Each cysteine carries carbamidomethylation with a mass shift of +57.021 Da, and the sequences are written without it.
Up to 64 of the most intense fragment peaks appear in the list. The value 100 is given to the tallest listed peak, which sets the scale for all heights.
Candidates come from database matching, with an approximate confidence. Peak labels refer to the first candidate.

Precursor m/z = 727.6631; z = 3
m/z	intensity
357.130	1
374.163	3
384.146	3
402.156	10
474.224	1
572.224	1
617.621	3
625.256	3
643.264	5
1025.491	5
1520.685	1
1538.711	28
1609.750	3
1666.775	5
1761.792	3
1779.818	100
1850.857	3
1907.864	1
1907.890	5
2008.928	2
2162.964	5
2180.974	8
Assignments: y16 1538.711, y17 +A 1609.750, y18 +G 1666.775, y19 +P[+15.9949] 1779.818, y20 +A 1850.857, y21 +G 1907.890, y22 +T 2008.928, b5 402.156, b7 +P[+15.9949]G 572.224, b8 +A 643.264, y19-H2O 1761.792, b5-H2O 384.146, b8-H2O 625.256, a5 374.163, precursor 2180.974
Assignment: GDTGAP[+15.9949]GAPGSQGAPGLQGMPGER - low, 40%; none of these - low, 60%

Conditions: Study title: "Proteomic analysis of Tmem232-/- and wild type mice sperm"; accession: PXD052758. The sample was prepared from Mus musculus. Sample details: material: sperm from caudal epididymis; time: 8 weeks old; multiplexed genotypes: Tmem232 knockout and wild type. Enzymatic digestion was performed using trypsin. Instrument for these spectra: timsTOF Pro. Processing: isotope clusters collapsed and converted to charge 1; other peaks left as measured.